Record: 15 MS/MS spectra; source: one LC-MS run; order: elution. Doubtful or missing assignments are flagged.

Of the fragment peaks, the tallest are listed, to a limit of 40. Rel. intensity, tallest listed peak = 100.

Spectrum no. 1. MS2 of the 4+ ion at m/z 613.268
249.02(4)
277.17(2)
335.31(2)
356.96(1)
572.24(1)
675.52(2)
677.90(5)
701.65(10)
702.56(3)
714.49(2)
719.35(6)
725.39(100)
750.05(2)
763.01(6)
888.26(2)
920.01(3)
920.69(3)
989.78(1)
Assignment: YLAADKDGNVTC(cam)EHEAPGADC(cam)R with an M+1 precursor
Confidence in the match: 50%
Next best: YLAADKDGN(deam)VTC(cam)EHEAPGADC(cam)R (30%)
Measured neutral mass: 2449.043 Da (M+1 peak)
Assigned peaks under the best match: 277.17 (b2) | 335.31 (y2) | 675.52 (y6) | 677.90 (y18^3) | 701.65 (y19^3 or y12^2) | 725.39 (y20^3) | 763.01 (y21^3) | 888.26 (b16^2) | 920.69 (a9)

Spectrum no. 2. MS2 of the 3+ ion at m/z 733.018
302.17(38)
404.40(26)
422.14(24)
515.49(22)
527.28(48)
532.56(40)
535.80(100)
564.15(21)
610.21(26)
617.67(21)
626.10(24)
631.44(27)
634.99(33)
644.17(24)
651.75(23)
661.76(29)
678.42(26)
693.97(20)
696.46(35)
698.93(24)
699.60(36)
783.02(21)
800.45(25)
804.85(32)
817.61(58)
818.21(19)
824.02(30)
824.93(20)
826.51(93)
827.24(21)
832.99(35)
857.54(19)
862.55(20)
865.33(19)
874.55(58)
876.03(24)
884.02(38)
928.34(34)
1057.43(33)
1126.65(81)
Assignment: unidentified
Measured neutral mass: 2196.032 Da

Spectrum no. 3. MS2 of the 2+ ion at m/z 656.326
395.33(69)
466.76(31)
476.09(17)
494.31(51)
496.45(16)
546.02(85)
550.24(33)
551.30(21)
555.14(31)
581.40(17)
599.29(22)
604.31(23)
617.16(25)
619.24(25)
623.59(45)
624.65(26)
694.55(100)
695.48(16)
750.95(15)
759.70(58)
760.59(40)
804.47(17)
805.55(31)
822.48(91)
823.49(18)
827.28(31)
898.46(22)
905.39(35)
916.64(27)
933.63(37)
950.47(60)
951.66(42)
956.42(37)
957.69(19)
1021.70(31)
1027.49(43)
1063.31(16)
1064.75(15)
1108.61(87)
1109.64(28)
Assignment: MASAQQAEVFTK with an M+1 precursor
Confidence in the match: 99%
Matched intensity: 56%
Bonds covered: 8 of 11
Protein match: Coiled-coil domain containing 136 (CCDC136, A0AAA9RXV9)
Location: 148-159
Measured neutral mass: 1310.637 Da (M+1 peak)
Assigned peaks: 395.33 (y3) | 476.09 (y8^2) | 494.31 (y4) | 555.14 (y10^2) | 581.40 (y11-H2O^2) | 599.29 (b6-H2O) | 617.16 (b6) | 623.59 (y5) | 694.55 (y6) | 695.48 (y6+i) | 804.47 (y7-H2O) | 822.48 (y7) | 823.49 (y7+i) | 898.46 (b9-H2O) | 916.64 (b9) | 950.47 (y8) | 951.66 (y8+i) | 1021.70 (y9) | 1108.61 (y10) | 1109.64 (y10+i)

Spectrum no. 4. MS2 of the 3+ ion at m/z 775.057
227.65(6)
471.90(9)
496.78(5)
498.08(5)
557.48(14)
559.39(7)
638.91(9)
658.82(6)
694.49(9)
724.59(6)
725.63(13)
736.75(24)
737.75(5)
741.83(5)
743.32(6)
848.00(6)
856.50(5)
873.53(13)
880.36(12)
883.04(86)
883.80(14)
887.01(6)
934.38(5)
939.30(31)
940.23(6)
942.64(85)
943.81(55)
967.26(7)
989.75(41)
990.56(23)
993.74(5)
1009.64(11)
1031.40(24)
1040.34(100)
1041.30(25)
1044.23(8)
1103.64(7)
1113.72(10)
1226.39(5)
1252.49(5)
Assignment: DKTTLSC(cam)QSSGSKPAAQLTWR with an M+1 precursor
Confidence in the match: 70%
Next best: DKTTLSC(cam)QSSGSKPAAQ(deam)LTWR (10%); DKTTLSC(cam)Q(deam)SSGSKPAAQLTWR (10%)
Protein match: Cell adhesion molecule 3 (CADM3, A0A3Q1M7P7)
Location: 183-203
Measured neutral mass: 2322.149 Da (M+1 peak)
Assigned peaks under the best match: 471.90 (y8^2) | 559.39 (b5) | 736.75 (y20^3) | 873.53 (y16-H2O^2) | 934.38 (b8) | 939.30 (y17^2) | 942.64 (y8) | 943.81 (y8+i) | 989.75 (y18^2) | 1031.40 (y19-H2O^2 or y19-NH3^2) | 1040.34 (y19^2) | 1252.49 (b12)

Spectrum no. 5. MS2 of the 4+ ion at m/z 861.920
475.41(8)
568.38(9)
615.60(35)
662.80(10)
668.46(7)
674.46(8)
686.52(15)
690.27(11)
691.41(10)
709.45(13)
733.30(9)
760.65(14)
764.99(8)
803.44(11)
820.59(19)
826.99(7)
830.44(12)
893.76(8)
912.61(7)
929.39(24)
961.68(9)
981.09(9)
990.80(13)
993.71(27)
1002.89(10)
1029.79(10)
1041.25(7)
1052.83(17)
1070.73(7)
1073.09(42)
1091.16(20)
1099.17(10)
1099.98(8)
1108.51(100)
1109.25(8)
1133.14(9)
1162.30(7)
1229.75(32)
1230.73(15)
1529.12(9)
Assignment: RGTVEGSVQEVQ(deam)EEKEAEASAPALQEESSVNR
Confidence in the match: 35%
Next best: RGTVEGSVQ(deam)EVQEEKEAEASAPALQEESSVNR (35%)
Measured neutral mass: 3443.651 Da
Assigned peaks under the best match: 475.41 (y4) | 615.60 (y11^2) | 674.46 (y6-NH3) | 803.44 (y7-NH3) | 820.59 (y7) | 929.39 (b17^2) | 1029.79 (b19^2) | 1073.09 (b20^2) | 1091.16 (b31^3 or y31-H2O^3) | 1108.51 (b21^2) | 1229.75 (y11) | 1230.73 (y11+i) | 1529.12 (b29^2)

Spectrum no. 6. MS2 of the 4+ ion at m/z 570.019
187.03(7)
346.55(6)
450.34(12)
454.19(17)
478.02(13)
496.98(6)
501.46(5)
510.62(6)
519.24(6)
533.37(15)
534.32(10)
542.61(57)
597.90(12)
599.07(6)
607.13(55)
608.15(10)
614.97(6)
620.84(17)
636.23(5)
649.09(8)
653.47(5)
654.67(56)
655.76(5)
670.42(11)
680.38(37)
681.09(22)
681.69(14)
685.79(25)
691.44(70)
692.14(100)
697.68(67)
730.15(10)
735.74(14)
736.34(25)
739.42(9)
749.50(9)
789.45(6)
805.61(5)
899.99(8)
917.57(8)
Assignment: ADETKDEQFEEYVQNFKR with an M+1 precursor
Confidence in the match: 85%
Matched intensity: 58%
Bonds covered: 10 of 17
Protein match: Amphiphysin (AMPH, A0A3Q1MHL4)
Location: 31-48
Measured neutral mass: 2276.047 Da (M+1 peak)
Assigned peaks: 187.03 (b2) | 450.34 (y3) | 454.19 (y10^3) | 478.02 (y7^2) | 542.61 (y8^2) | 607.13 (y9^2) | 620.84 (y14^3) | 654.67 (y15^3) | 680.38 (y10^2) | 692.14 (y5) | 697.68 (y16^3) | 789.45 (b7) | 917.57 (b8)

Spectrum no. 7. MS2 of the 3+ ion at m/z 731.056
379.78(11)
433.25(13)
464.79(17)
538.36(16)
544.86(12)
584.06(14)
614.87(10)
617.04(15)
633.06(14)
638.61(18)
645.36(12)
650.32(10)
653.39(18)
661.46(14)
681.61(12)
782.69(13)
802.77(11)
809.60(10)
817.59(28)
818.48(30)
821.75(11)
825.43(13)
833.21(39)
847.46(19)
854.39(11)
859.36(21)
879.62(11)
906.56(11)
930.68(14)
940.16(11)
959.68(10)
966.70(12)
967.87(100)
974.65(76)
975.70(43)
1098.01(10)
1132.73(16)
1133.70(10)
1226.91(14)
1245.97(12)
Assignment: LEAELAAHEPAIQGVLDTGKK with an M+1 precursor
Confidence in the match: 40%
Next best: LEAELAAHEPAIQ(deam)GVLDTGKK (35%)
Measured neutral mass: 2190.146 Da (M+1 peak)
Assigned peaks under the best match: 433.25 (y4) | 538.36 (b5-H2O) | 650.32 (y19^3) | 661.46 (y6) | 782.69 (y15^2) | 817.59 (y8) | 879.62 (b17^2) | 974.65 (y19^2) | 1132.73 (b11) | 1133.70 (b11+i) | 1226.91 (y12)

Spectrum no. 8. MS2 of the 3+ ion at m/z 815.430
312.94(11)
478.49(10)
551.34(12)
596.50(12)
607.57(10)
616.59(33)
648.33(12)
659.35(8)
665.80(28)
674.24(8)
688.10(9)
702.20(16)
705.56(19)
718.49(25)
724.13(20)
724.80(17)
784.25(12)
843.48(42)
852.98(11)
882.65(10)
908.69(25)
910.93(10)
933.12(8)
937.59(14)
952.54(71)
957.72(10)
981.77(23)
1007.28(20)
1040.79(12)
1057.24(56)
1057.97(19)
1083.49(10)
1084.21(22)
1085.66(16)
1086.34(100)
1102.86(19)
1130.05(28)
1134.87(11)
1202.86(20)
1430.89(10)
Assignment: WSGPLSLQEVDERPQHPLQ(deam)VK
Confidence in the match: 40%
Next best: WSGPLSLQEVDERPQ(deam)HPLQVK (25%); WSGPLSLQ(deam)EVDERPQHPLQVK (10%)
Measured neutral mass: 2443.268 Da
Assigned peaks under the best match: 616.59 (y10^2) | 674.24 (y11^2) | 705.56 (y18^3 or y6-NH3) | 724.13 (y12^2) | 843.48 (y14-H2O^2) | 952.54 (y16^2) | 1057.24 (y18^2) | 1085.66 (y9-H2O) | 1086.34 (y19^2) | 1130.05 (y20^2)

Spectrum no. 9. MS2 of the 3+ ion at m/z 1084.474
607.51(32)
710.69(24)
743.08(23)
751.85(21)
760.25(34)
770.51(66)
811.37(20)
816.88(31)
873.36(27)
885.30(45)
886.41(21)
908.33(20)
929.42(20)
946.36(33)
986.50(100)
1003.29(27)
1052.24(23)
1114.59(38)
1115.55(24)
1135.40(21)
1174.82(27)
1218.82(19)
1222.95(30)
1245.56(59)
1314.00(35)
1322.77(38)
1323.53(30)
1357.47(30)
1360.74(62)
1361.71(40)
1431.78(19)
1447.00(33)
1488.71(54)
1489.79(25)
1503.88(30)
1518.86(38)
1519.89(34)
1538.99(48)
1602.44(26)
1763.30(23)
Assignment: VSQGHNGDLYFSNVMLQDMQTDYSC(cam)NAR with an M+1 precursor
Confidence in the match: 55%
Next best: VSQGHN(deam)GDLYFSNVMLQDMQTDYSC(cam)NAR (15%); VSQGHNGDLYFSN(deam)VMLQDMQTDYSC(cam)NAR (15%)
Protein match: Neurofascin (NFASC, A0A3Q1MFX0)
Location: 284-311
Measured neutral mass: 3250.400 Da (M+1 peak)
Assigned peaks under the best match: 607.51 (y5) | 710.69 (b13^2) | 760.25 (b14^2) | 770.51 (y6) | 885.30 (y7) | 886.41 (y7+i) | 908.33 (b9 or y15-NH3^2) | 946.36 (b17^2) | 986.50 (y8) | 1114.59 (y9) | 1115.55 (y9+i) | 1174.82 (b21-H2O^2) | 1218.82 (b11) | 1245.56 (y10) | 1322.77 (b23^2) | 1360.74 (y11) | 1361.71 (y11+i) | 1488.71 (y12) | 1489.79 (y12+i) | 1518.86 (b14) | 1519.89 (b14+i) | 1538.99 (b27^2)

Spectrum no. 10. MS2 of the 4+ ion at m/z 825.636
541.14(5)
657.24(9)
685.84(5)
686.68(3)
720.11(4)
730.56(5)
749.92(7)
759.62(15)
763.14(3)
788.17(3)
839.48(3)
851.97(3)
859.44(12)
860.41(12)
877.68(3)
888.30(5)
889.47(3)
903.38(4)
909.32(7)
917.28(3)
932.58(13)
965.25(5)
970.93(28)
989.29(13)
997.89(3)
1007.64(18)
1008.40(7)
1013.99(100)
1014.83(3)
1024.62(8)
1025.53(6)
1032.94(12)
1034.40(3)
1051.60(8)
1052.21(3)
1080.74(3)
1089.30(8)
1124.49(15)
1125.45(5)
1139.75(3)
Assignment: FLEDSDDAELNKFVTDFPGSETYHPPEAK with an M+1 precursor
Confidence in the match: 75%
Next best: FLEDSDDAELN(deam)KFVTDFPGSETYHPPEAK (5%)
Measured neutral mass: 3298.515 Da (M+1 peak)
Assigned peaks under the best match: nothing assigned

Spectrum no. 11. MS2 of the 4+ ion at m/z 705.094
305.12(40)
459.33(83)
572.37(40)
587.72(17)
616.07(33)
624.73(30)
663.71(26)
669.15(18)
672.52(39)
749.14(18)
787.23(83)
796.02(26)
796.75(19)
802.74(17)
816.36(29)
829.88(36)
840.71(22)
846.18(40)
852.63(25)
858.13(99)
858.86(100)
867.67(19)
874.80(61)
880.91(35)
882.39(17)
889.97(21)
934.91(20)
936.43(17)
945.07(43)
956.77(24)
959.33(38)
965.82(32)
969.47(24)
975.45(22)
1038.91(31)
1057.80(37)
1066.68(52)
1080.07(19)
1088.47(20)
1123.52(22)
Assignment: VTNDARENEMDENLEQVSGIIGNLR with an M+1 precursor
Confidence in the match: 75%
Next best: VTNDARENEMDENLEQ(deam)VSGIIGNLR (10%)
Protein match: Synaptosomal-associated protein 25 (SNAP25, Q17QQ3)
Location: 137-161
Measured neutral mass: 2816.347 Da (M+1 peak)
Assigned peaks under the best match: 459.33 (y4) | 572.37 (y5) | 796.75 (y21^3) | 816.36 (b14^2) | 880.91 (b15^2) | 882.39 (b8-H2O) | 945.07 (b16^2) | 959.33 (y17^2) | 1066.68 (b19^2)

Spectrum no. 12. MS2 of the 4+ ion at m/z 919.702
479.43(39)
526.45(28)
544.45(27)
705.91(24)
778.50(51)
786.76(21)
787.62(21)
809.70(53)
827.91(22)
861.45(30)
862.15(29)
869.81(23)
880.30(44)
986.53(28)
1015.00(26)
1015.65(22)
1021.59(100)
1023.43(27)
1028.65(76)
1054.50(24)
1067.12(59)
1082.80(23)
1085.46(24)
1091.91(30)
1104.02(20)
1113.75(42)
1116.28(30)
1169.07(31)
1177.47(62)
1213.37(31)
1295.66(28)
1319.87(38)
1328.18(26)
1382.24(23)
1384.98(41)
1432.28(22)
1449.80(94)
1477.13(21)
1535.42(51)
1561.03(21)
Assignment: ISEQPLEEREDEELENTALQATEIEWLGFQK with an M+1 precursor
Confidence in the match: 90%
Matched intensity: 39%
Bonds covered: 11 of 30
Protein match: Ermin (ERMN, Q3ZBR9)
Location: 133-163
Measured neutral mass: 3674.779 Da (M+1 peak)
Assigned peaks: 479.43 (y4) | 778.50 (y6) | 1021.59 (b17^2) | 1082.80 (b9) | 1113.75 (b19^2) | 1116.28 (y28^3) | 1177.47 (b20^2) | 1213.37 (b21^2) | 1328.18 (b23^2) | 1384.98 (b24^2) | 1449.80 (y12) | 1561.03 (y26^2)

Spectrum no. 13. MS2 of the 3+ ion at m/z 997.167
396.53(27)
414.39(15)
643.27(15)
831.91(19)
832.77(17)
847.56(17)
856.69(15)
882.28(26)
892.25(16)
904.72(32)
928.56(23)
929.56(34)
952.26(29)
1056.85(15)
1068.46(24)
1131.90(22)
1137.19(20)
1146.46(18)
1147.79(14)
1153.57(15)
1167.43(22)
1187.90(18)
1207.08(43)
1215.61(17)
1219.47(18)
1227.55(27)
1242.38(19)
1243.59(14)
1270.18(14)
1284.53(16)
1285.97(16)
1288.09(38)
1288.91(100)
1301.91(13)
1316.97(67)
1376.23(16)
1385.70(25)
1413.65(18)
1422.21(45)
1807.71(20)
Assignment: M(ox)LLADQGQSWKEEVVAMQSWLQGPLK with an M+1 precursor
Confidence in the match: 15%
Next best: M(ox)LLADQ(deam)GQSWKEEVVAMQSWLQGPLK (10%); M(ox)LLADQGQ(deam)SWKEEVVAMQSWLQGPLK (5%)
Measured neutral mass: 2988.479 Da (M+1 peak)
Assigned peaks under the best match: 414.39 (y4) | 928.56 (y8) | 1056.85 (y9) | 1146.46 (b10) | 1167.43 (b20^2) | 1288.09 (b22^2) | 1316.97 (b23^2) | 1385.70 (b12-H2O)

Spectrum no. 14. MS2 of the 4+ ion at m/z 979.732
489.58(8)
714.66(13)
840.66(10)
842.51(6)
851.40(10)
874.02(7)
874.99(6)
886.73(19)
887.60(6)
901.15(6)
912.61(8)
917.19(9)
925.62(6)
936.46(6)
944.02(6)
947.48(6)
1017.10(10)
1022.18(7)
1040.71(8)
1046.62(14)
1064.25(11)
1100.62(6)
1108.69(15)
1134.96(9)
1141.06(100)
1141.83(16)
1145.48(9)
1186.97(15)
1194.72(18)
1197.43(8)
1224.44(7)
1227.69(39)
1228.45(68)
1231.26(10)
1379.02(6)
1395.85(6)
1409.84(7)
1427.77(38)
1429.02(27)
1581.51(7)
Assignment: SM(ox)TC(cam)PSTGLTEDILTHIGNVASSVPVEDFTIHGGLSR with an M+1 precursor
Confidence in the match: 45%
Next best: SM(ox)TC(cam)PSTGLTEDILTHIGN(deam)VASSVPVEDFTIHGGLSR (30%)
Measured neutral mass: 3914.899 Da (M+1 peak)
Assigned peaks under the best match: 489.58 (y5) | 714.66 (y13^2) | 840.66 (y8) | 851.40 (y16^2) | 874.02 (y25^3) | 886.73 (y17^2) | 912.61 (y26^3) | 936.46 (y18^2) | 1141.06 (y33^3) | 1197.43 (y23^2) | 1227.69 (y35^3) | 1427.77 (y13)

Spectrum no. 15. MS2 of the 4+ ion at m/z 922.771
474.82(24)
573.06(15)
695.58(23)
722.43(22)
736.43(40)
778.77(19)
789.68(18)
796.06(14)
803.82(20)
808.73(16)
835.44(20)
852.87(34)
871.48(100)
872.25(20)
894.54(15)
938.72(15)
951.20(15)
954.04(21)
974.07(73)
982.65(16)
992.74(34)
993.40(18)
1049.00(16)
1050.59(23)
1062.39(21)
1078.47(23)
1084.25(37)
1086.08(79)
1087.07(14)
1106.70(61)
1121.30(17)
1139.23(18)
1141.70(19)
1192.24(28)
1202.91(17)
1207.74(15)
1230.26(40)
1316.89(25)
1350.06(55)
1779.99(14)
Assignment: IAELEMGLLHLQQN(deam)IEIPEISLPIHPIITNVAK
Confidence in the match: 70%
Next best: IAELEMGLLHLQ(deam)QNIEIPEISLPIHPIITNVAK (10%); IAELEMGLLHLQQ(deam)NIEIPEISLPIHPIITNVAK (5%)
Protein match: Cytoplasmic dynein 1 heavy chain 1 (DYNC1H1, E1BDX8)
Location: 185-217
Measured neutral mass: 3687.055 Da
Assigned peaks under the best match: 852.87 (b15^2) | 871.48 (y16^2) | 974.07 (b17^2) | 982.65 (y26^3) | 992.74 (y18^2 or y9) | 1049.00 (y19^2) | 1078.47 (b19-H2O^2 or b19-NH3^2) | 1106.70 (y20^2) | 1202.91 (y11)

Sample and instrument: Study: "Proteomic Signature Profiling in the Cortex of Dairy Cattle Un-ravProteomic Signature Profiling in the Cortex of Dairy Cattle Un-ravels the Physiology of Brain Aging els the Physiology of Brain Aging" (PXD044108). The sample comes from Bos taurus. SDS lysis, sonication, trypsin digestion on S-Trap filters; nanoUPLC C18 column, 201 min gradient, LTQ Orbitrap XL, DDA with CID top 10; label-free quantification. The sample was digested using trypsin. Ion dissociation was performed by CID. The fragment scans are low resolution (about ±0.5 m/z).